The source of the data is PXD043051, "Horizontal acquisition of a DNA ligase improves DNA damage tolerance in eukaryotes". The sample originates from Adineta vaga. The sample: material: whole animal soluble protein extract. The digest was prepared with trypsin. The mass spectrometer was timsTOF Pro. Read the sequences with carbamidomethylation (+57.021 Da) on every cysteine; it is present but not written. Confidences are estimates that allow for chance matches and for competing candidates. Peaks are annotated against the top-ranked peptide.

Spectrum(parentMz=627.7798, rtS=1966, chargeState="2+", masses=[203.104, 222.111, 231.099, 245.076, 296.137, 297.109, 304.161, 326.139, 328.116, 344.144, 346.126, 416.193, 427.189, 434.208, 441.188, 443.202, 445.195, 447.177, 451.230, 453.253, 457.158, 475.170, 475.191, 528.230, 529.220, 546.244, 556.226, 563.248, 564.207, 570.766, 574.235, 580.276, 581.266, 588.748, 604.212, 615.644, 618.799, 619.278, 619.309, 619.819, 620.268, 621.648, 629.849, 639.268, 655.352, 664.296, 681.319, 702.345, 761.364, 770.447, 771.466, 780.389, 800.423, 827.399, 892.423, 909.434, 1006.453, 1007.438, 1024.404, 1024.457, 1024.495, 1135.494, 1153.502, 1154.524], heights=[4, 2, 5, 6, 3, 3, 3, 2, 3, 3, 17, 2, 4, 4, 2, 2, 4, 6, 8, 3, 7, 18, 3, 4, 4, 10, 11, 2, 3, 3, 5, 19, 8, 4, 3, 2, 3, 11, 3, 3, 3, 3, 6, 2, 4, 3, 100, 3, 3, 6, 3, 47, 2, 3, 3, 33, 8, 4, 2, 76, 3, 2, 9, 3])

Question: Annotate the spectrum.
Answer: y_5 (681.319) | y_6 (780.389) | y_7 (909.434) | y_4 (580.276) | b_4 (475.170) | b_3 (346.126) | b_5-H2O (556.226) | a_5 (546.244) | y_3 (451.230) | b_4-H2O (457.158) | b_5 (574.235) | int. TE (231.099) | y_3-NH3 (434.208) | int. TE-CO (203.104) | b_3-H2O (328.116) | y_2 (304.161) | y_5-NH3 (664.296) | y_4-NH3 (563.248)

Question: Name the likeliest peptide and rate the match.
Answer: SEEEVTEFER
Est. probability: 0.99